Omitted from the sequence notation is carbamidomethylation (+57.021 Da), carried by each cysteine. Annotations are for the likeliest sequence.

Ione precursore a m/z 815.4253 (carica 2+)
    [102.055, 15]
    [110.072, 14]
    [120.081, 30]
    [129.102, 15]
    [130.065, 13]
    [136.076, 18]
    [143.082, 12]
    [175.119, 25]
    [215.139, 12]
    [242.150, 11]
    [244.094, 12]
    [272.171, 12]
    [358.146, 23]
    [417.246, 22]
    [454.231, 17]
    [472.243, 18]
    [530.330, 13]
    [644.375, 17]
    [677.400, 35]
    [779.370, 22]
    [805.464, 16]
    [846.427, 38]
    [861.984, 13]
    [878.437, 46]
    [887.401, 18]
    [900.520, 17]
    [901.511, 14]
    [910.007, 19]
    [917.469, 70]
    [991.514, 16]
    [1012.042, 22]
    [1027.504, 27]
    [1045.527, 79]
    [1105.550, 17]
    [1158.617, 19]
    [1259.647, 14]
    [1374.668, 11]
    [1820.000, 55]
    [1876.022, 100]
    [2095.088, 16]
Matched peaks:
1045.527: y9
917.469: y8
846.427: y7
1027.504: y9-H2O
175.119: y1
417.246: y3
1158.617: y10
472.243: b5
454.231: b5-H2O
644.375: y5
102.055: imm. E
1259.647: y11
143.082: b2
1374.668: y12
Likeliest peptide: AALDTIQASDLNELR, 0.99
Modifications: none; Elemental formula: C68H116N20O26; Mass error: -0.6 ppm; Share of listed intensity explained: 39%; Protein match: Dynein heavy chain, putative (Tb11.01.3010, Q383F6); Protein's organism: Trypanosoma brucei; Order taken from the database: S9-D10, L11-N12, E13-L14

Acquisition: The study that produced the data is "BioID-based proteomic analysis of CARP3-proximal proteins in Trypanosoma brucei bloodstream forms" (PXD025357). Taxon: Trypanosoma brucei. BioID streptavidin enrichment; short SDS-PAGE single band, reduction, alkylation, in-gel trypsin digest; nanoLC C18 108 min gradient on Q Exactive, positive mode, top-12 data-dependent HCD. The sample: material: cells; time: bloodstream form. Cleaved with trypsin. Mass spectrometer used: Q Exactive. These are deconvoluted peaks, so an ion of higher charge, the precursor included, can appear at its 1+ m/z.